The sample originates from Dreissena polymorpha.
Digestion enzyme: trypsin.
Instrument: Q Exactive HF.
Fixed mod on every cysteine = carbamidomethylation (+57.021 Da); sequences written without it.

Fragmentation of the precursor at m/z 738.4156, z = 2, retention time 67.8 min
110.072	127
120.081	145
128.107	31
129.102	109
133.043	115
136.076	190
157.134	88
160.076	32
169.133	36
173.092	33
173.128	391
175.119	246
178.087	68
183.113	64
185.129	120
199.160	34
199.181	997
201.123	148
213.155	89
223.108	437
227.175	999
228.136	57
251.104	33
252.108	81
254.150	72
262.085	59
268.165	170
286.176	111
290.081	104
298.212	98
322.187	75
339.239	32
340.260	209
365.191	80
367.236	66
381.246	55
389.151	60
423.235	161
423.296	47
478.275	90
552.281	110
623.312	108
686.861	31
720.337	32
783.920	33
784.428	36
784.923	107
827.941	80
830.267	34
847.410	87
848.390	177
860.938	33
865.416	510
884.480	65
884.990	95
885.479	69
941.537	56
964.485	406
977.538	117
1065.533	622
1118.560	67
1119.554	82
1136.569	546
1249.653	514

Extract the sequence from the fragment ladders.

A neutral mass of 1474.817 Da follows from the precursor at m/z 738.4156 with charge 2+.

The y series is read from the C-terminus and starts from water plus a proton (19.018):
y1 175.119: +156.101 = R
y2 322.187: +147.068 = F
y3 423.235: +101.048 = T
y4 552.281: +129.046 = E
y5 623.312: +71.031 = A
y7 865.416: +242.104 = tentatively N + Q, order unknown
y8 964.485: +99.069 = V
y9 1065.533: +101.048 = T
y10 1136.569: +71.036 = A
y11 1249.653: +113.084 = L/I
Beyond the last y ion, up to the whole peptide (MH+): 226.17 = a mass that would fit L/I + L/I

Series: b; read from: N-terminus; start: a proton (1.007):
b2 227.175: +226.168 = a mass that would fit L/I + L/I
b3 340.260: +113.085 = L/I

These singly charged ions give only part of the sequence: [226.168]LATV[242.104]AETFR. I and L are not distinguished.

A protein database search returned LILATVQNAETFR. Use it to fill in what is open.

226.168 Da is LI, whose residues add up to 226.168.
242.104 Da is QN, whose residues add up to 242.102.
Total: 1474.814 Da calculated, 1474.817 Da from the precursor.

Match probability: 99%
Peak annotations: 227.175 -> b(2); 199.181 -> a(2); 1065.533 -> y(9); 1136.569 -> y(10); 1249.653 -> y(11); 865.416 -> y(7); 964.485 -> y(8); 173.128 -> TV-CO internal; 175.119 -> y(1); 340.260 -> b(3); 848.390 -> y(7)-NH3; 268.165 -> LAT-H2O internal; 423.235 -> y(3); 201.123 -> TV internal; 120.081 -> Imm-F; 185.129 -> LA internal; 286.176 -> LAT internal; 552.281 -> y(4); 623.312 -> y(5); 298.212 -> ILA internal; 157.134 -> LA-CO internal; 847.410 -> y(7)-H2O; 1119.554 -> y(10)-H2O isotope; 322.187 -> y(2); 1118.560 -> y(10)-H2O; 183.113 -> TV-H2O internal; 228.136 -> VQ internal; 173.092 -> AT internal; 720.337 -> y(6)-NH3